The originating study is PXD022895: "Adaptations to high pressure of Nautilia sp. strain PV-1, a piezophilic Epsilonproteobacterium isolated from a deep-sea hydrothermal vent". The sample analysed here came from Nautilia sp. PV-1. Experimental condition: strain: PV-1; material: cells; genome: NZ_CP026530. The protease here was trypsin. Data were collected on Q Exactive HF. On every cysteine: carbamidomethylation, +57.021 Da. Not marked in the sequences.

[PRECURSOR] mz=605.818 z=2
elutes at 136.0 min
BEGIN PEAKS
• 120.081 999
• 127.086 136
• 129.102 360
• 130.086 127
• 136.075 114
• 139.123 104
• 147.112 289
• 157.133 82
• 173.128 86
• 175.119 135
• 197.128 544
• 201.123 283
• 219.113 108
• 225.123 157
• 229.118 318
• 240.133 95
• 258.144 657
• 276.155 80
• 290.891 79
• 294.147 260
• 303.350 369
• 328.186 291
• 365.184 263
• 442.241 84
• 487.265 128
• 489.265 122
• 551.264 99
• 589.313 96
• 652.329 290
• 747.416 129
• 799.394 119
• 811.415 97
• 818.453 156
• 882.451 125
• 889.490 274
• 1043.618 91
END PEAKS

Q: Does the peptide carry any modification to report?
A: Yes, modified as follows: oxidation on M10.

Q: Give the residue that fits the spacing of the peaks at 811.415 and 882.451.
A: It works out to 71.036, which fits alanine (A) (residue mass 71.037).

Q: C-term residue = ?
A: Lysine, written K.

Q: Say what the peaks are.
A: 120.081 Imm-F, 129.102 y1-H2O, 130.086 y1-NH3, 147.112 y1, 240.133 b3-H2O, 258.144 b3, 294.147 y2, 365.184 y3, 487.265 y4-CH4SO, 551.264 y4, 747.416 y6-CH4SO, 811.415 y6, 818.453 y7-CH4SO, 882.451 y7, 889.490 y8-CH4SO

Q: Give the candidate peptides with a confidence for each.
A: SGLAAFLWAM[+15.9949]K (0.99)

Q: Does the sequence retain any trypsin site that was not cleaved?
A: There are none.

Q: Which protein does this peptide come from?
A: Succinyl-diaminopimelate desuccinylase (dapE, B9L8Q2, Nautilia profundicola), residues 98 to 108.

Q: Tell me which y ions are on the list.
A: y1, y2, y3, y4, y6 and y7.